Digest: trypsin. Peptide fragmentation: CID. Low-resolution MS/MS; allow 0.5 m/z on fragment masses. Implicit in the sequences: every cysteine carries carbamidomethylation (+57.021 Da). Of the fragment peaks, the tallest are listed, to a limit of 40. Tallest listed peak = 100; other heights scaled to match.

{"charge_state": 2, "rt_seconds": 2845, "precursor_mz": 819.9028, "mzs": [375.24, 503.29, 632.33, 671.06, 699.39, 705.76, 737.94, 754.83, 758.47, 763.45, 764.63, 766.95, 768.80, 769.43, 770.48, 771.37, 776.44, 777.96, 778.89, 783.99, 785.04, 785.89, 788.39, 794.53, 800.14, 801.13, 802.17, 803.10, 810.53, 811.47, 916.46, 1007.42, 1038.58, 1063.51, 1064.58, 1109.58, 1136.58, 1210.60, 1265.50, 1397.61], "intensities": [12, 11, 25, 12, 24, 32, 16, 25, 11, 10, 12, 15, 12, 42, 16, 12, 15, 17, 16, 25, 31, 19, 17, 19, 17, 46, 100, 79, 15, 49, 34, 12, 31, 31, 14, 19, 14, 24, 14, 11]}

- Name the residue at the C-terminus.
  Residue: arginine (R).

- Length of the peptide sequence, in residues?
  13 residues in total.

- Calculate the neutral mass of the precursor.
  1637.791 Da, from (m/z − 1.00728) × 2.

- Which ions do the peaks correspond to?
  769.43 [y6]; 916.46 [y7]; 1063.51 [y8]; 632.33 [y5]; 699.39 [y11++]; 770.48 [y6 isotope]; 1064.58 [y8 isotope]; 1136.58 [b9]; 375.24 [y3]; 1007.42 [b8]; 671.06 [y10++]; 503.29 [y4]; 1397.61 [y11]; 763.45 [y12++]

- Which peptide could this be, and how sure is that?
  LQGNYFFHEQISR
ID confidence: very high